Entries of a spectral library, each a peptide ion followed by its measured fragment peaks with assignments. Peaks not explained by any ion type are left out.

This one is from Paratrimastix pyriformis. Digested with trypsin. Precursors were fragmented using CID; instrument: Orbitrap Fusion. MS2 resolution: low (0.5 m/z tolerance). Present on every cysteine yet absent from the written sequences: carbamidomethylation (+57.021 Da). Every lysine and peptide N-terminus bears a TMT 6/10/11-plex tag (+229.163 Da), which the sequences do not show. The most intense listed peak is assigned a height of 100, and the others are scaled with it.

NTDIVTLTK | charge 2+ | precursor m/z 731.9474
316.37 2 a(1)+
344.20 11 b(1)+
376.30 15 y(1)+
417.29 4 a(2)+
445.33 8 b(2)+
477.32 26 y(2)+
543.26 2 b(3)-NH3+
560.21 100 b(3)+
561.38 6 b(3)+ iso1
590.33 18 y(3)+
645.38 2 a(4)+
673.42 32 b(4)+
691.46 42 y(4)+
692.58 3 y(4)+ iso1
723.19 62 prec-H2O++
772.41 29 b(5)+
790.53 35 y(5)+
855.44 8 b(6)-H2O+
873.52 13 b(6)+
903.61 78 y(6)+
986.59 9 b(7)+
1000.62 2 y(7)-H2O+
1018.67 14 y(7)+
1069.70 3 b(8)-H2O+
1087.61 8 b(8)+
1119.74 13 y(8)+
1120.62 3 y(8)+ iso1
Match probability: 99%

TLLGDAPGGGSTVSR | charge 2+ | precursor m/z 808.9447
303.35 2 a(1)+
331.30 7 b(1)+
416.32 3 a(2)+
426.34 2 b(2)-H2O+
444.34 14 b(2)+
557.36 16 b(3)+
711.45 2 b(5)-H2O+
720.36 4 y(8)+
729.47 94 b(5)+
730.46 10 b(5)+ iso1
800.20 50 prec-H2O++
817.52 15 y(9)+
870.42 5 y(10)-H2O+
888.48 100 y(10)+
1003.63 7 y(11)+
1060.65 25 y(12)+
1068.75 3 b(10)+
1173.76 14 y(13)+
1256.82 2 b(12)+
1286.79 7 y(14)+
1355.88 3 b(13)+
1442.94 4 b(14)+
Match probability: 99%